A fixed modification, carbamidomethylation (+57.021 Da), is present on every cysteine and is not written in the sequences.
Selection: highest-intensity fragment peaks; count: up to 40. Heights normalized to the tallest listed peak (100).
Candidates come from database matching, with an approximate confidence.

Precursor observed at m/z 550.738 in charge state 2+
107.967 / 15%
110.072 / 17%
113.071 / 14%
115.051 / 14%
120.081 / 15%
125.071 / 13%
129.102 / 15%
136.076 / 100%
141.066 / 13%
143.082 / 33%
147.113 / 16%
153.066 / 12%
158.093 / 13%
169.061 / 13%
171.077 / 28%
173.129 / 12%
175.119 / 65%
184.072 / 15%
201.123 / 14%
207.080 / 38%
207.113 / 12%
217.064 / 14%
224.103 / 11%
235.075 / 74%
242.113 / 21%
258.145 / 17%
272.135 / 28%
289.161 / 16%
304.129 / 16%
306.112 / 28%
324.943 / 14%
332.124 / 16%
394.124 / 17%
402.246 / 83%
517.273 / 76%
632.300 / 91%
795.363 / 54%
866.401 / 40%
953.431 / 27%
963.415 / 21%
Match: M(ox)SAYDDLNR
Confidence in the match: near certain, 99%
Mods: oxidation on M1 | Elemental formula: C44H69N13O18S | Calculated mass: 1099.4604 Da | Matched intensity: 71% | Protein: RCG50100 (Aadacl2fm3l1, A6JVL1) | Residues: 70-78 | Protein's organism: Rattus norvegicus | Stretches of unproven order: none
Identified fragments:
136.08  immonium Y
158.09  y1-NH3
171.08  b2-CH4SO
175.12  y1
207.08  a2
217.06  b2-H2O
235.08  b2
242.11  b3-CH4SO
272.14  y2-NH3
289.16  y2
306.11  b3
394.12  internal-YDD
402.25  y3
517.27  y4
632.30  y5
795.36  y6
866.40  y7
953.43  y8

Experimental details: Taxonomy: Rattus norvegicus. Experimental condition: method: nanoLC-MS/MS, data-dependent acquisition, label-free. Cleavage enzyme: trypsin.